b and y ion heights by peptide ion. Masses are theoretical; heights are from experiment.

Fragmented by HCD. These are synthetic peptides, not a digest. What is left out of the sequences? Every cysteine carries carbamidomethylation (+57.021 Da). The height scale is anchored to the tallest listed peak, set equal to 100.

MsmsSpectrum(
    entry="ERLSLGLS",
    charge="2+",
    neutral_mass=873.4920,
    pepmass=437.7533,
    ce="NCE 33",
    mz=np.array([106.050,219.134,286.151,486.267,599.351,656.373,769.457]),
    intensity=np.array([29,3,3,7,7,100,16]),
    ion=["y1+","y2+","b2+","b4+","b5+","b6+","b7+"]
)

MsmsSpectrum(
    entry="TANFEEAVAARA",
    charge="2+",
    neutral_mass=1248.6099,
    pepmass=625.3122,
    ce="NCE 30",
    mz=np.array([173.092,246.156,287.135,317.193,388.230,434.203,482.248,487.299,539.270,558.336,563.246,687.378,816.421,963.489,1077.532,1148.569]),
    intensity=np.array([42,10,36,14,50,14,2,34,4,60,6,81,100,56,34,4]),
    ion=["b2+","y2+","b3+","y3+","y4+","b4+","y9++","y5+","y10++","y6+","b5+","y7+","y8+","y9+","y10+","y11+"]
)

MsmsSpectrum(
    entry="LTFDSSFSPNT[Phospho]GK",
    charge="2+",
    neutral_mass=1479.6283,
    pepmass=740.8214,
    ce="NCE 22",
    mz=np.array([147.113,215.139,477.234,564.266,596.244,633.756,683.276,684.279,798.367,830.344,885.399,917.376,1004.408,1119.435,1266.504]),
    intensity=np.array([10,54,32,16,74,75,100,41,18,59,18,45,61,55,70]),
    ion=["y1+","b2+","b4+","b5+","y5+","y11++","y6+","y12++","b7+","y7+","b8+","y8+","y9+","y10+","y11+"]
)

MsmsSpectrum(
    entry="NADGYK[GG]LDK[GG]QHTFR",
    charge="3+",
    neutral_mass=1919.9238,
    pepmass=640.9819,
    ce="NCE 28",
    mz=np.array([175.119,186.087,280.651,301.114,322.187,358.136,423.235,465.749,523.262,560.294,579.804,688.353,700.873,763.337,782.405,810.916,868.429,873.913,903.948,930.490,1045.517,1158.601]),
    intensity=np.array([6,27,3,6,4,3,11,11,14,17,20,8,29,2,18,58,100,2,17,7,11,10]),
    ion=["y1+","b2+","y4++","b3+","y2+","b4+","y3+","y6++","y7++","y4+","y8++","y5+","y9++","b6+","y10++","y11++","y12++","b13++","y13++","y6+","y7+","y8+"]
)

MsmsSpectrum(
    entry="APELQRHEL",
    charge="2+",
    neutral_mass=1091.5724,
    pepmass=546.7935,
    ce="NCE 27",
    mz=np.array([169.097,261.145,298.140,398.203,411.224,416.725,462.749,481.246,511.275,539.282,554.305,682.363,695.383,795.447,832.442,924.490,1021.543]),
    intensity=np.array([11,3,11,4,4,11,11,55,100,3,9,17,6,19,11,24,3]),
    ion=["b2+","y2+","b3+","y3+","b4+","b7++","y7++","b8++","y8++","b5+","y4+","y5+","b6+","y6+","b7+","y7+","y8+"]
)

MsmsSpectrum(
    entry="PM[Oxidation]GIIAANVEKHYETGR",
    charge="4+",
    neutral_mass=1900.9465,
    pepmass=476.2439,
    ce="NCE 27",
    mz=np.array([245.095,302.117,313.151,333.188,373.524,381.680,411.539,415.201,435.218,445.728,458.897,462.231,496.592,510.249,523.929,528.285,553.293,559.783,599.322,602.305,616.805,625.294,639.337,652.323,670.359,687.842,744.384,762.353,784.402,785.390,890.448,1019.490]),
    intensity=np.array([10,5,7,14,5,12,17,52,26,14,14,14,5,43,2,57,10,55,60,7,100,19,5,57,14,43,10,24,14,5,5,5]),
    ion=["b2+","b3+","y5++","y3+","y9+++","y6++","y10+++","b4+","y11+++","y7++","y12+++","y4+","y13+++","y8++","b14+++","b5+","y15+++","y9++","b6+","y16+++","y10++","y5+","b12++","y11++","b7+","y12++","y13++","y6+","b8+","b14++","y7+","y8+"]
)

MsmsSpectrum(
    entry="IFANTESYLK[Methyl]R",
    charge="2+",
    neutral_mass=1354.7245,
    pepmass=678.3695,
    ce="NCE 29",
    mz=np.array([175.119,261.160,317.230,332.197,455.753,512.775,548.293,593.377,621.828,680.409,809.452,910.499,1024.542,1095.579,1242.648]),
    intensity=np.array([20,49,3,11,4,21,80,8,100,27,32,25,40,98,16]),
    ion=["y1+","b2+","y2+","b3+","y7++","y8++","y9++","y4+","y10++","y5+","y6+","y7+","y8+","y9+","y10+"]
)

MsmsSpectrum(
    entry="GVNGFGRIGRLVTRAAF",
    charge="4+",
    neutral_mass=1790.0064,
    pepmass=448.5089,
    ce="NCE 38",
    mz=np.array([157.097,166.086,237.123,420.595,429.733,439.602,443.258,464.262,488.625,495.796,507.632,545.646,552.338,565.309,630.388,658.899,664.378,760.944,777.462]),
    intensity=np.array([14,46,5,1,12,9,7,2,7,10,28,100,9,16,3,2,10,2,12]),
    ion=["b2+","y1+","y2+","y11+++","b9++","y12+++","b13+++","y4+","y13+++","y9++","y14+++","y15+++","y10++","y5+","y11++","y12++","y6+","y14++","y7+"]
)

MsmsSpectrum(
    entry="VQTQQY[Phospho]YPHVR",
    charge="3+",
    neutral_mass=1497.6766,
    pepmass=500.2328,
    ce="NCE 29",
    mz=np.array([175.119,206.127,228.134,254.653,274.187,329.182,336.185,411.246,457.700,508.299,521.729,585.299,585.758,636.282,671.362,828.329,914.392,1042.451]),
    intensity=np.array([18,1,47,13,10,5,4,11,15,100,18,2,4,28,36,2,40,38]),
    ion=["y1+","y3++","b2+","y4++","y2+","b3+","y5++","y3+","y6++","y4+","y7++","b5+","y8++","y9++","y5+","b6+","y6+","y7+"]
)

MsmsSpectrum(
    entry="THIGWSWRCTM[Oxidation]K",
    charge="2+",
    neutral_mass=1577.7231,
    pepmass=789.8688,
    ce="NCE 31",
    mz=np.array([147.113,239.114,294.148,352.198,409.219,595.299,643.298,670.816,682.331,711.328,716.816,739.345,897.407,984.439,1024.511,1170.518,1227.540,1340.624]),
    intensity=np.array([3,100,3,44,8,7,6,11,3,4,7,12,3,12,4,4,42,26]),
    ion=["y1+","b2+","y2+","b3+","b4+","b5+","b10++","y10++","b6+","y5+","b11++","y11++","y6+","y7+","b8+","y8+","y9+","y10+"]
)

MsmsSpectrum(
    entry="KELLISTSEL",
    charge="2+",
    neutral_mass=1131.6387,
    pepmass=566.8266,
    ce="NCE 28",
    mz=np.array([132.102,258.145,261.145,299.202,342.718,348.177,371.229,449.224,484.313,536.256,597.397,649.340,684.429,762.424,785.477,872.509,1001.551]),
    intensity=np.array([76,11,19,1,5,29,26,8,36,29,100,7,14,2,17,21,43]),
    ion=["y1+","b2+","y2+","b5++","b6++","y3+","b3+","y4+","b4+","y5+","b5+","y6+","b6+","y7+","b7+","b8+","b9+"]
)

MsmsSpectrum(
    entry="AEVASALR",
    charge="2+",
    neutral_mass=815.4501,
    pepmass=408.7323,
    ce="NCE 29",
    mz=np.array([175.119,201.087,259.158,288.203,300.155,359.240,371.193,446.272,517.309,616.378,745.420]),
    intensity=np.array([11,63,2,3,8,9,1,47,92,100,3]),
    ion=["y1+","b2+","y5++","y2+","b3+","y3+","b4+","y4+","y5+","y6+","y7+"]
)

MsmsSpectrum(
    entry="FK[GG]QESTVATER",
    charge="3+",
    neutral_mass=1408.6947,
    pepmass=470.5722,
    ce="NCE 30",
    mz=np.array([175.119,238.627,288.161,304.162,324.161,367.677,390.214,405.209,418.201,476.246,518.272,575.315,647.315,676.362,734.347,763.394,835.394]),
    intensity=np.array([10,2,2,5,2,2,4,31,1,100,6,32,7,12,3,2,10]),
    ion=["y1+","y4++","y5++","y2+","b4++","b5++","b2+","y3+","b6++","y4+","b3+","y5+","b4+","y6+","b5+","y7+","b6+"]
)